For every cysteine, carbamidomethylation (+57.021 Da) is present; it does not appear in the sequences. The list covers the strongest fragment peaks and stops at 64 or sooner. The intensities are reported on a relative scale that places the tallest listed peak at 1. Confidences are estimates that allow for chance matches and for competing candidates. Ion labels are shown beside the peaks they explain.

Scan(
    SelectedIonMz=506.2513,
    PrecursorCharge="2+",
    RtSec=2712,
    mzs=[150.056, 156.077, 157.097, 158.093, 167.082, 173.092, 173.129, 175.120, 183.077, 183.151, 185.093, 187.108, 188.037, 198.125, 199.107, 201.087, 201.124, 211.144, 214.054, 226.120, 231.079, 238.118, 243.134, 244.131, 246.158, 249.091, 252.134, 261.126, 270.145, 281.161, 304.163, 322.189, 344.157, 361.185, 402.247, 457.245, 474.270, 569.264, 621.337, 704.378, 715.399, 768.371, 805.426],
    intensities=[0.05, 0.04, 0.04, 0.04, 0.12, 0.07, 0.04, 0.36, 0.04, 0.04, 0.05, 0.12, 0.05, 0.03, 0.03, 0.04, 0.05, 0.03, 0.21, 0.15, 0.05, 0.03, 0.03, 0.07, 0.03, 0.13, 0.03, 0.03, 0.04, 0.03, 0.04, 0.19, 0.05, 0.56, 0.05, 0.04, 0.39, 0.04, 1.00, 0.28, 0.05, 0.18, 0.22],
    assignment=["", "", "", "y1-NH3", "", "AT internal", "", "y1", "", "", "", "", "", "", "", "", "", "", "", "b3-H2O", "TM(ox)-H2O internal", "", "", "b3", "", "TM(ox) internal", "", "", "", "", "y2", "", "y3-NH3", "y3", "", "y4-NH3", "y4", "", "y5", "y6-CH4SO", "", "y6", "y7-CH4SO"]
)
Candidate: AATM(ox)FIGER [99%]
Modified residues: oxidation on M4
Chemical formula: C43H70N12O14S
Monoisotopic mass: 1010.4855 Da
Matched intensity: 70%
Backbone bonds with an ion: 6 of 8
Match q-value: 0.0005
Neutral mass: 1010.488 Da

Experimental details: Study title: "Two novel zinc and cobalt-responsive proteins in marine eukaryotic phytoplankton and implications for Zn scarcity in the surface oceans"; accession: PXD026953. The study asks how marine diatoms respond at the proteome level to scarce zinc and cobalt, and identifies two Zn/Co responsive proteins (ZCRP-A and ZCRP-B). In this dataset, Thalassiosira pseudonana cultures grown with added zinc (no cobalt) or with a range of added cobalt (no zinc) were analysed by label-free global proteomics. Sample conditions: organism: Thalassiosira pseudonana; strain: CCMP1335; material: whole cells; treatment: cobalt added (no zinc); time: log phase; medium: EDTA-buffered trace metal seawater medium. Protein cleavage by trypsin. Measurements were performed with Q Exactive as the instrument.